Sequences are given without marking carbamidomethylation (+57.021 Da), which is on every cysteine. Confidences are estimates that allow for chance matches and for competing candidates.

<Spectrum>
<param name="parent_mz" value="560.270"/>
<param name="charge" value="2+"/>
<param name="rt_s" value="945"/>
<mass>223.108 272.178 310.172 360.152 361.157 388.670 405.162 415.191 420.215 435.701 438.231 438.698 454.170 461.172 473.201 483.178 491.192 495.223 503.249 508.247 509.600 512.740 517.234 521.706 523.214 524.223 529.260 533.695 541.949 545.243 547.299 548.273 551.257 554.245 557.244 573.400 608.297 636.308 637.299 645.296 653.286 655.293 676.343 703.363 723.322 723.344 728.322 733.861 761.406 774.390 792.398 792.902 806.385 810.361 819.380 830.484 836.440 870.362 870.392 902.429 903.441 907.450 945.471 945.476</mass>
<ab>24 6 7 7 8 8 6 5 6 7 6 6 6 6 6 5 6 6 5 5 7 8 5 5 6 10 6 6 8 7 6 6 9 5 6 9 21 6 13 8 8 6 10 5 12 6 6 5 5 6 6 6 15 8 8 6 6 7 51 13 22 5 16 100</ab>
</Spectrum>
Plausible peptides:
1. SSPDFYIYK [0.90]
Bonds covered: 2 of 8 | Protein match: Uncharacterized protein YOR385W (YOR385W, Q08909) | Protein positions: 95-103 | Taxon: Saccharomyces cerevisiae | Order not fixed by the main ion series: P3-I7, Y8-K9
Fragment assignments: 310.172 -> y_2, 508.247 -> y_8-NH3++, 551.257 -> p-H2O++, 810.361 -> b_7, 945.471 -> y_7

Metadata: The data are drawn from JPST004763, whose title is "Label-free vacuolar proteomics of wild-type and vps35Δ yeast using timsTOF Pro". Sample organism: Saccharomyces cerevisiae. Sample details: strain: BY4741; material: isolated vacuoles; genotype: vps35 deletion; time: stationary phase. Digestion of the proteins employed trypsin. MS used: timsTOF Pro.